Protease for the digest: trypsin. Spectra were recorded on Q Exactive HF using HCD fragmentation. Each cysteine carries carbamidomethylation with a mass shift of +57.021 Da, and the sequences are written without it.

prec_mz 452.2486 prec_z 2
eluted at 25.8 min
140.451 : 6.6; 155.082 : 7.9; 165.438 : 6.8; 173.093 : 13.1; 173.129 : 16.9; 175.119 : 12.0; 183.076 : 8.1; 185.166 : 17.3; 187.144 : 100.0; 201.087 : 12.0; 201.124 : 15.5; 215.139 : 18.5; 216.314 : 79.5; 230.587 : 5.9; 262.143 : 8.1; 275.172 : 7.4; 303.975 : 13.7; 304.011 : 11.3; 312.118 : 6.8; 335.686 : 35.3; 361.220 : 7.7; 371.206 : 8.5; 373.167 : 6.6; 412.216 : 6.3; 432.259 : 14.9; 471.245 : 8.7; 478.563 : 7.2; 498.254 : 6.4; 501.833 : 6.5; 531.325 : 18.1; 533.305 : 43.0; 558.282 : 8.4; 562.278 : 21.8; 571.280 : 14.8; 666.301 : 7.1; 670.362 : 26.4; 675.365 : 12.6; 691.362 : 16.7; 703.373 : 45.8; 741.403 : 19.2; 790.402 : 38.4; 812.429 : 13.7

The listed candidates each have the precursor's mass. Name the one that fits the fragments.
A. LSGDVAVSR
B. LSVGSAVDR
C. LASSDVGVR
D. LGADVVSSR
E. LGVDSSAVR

Pick A, LSGDVAVSR.

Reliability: confident, 99%
Assigned peaks:
173.13 → a2
175.12 → y1
201.12 → b2
361.22 → y3
373.17 → b4
432.26 → y4
531.33 → y5
703.37 → y7
790.40 → y8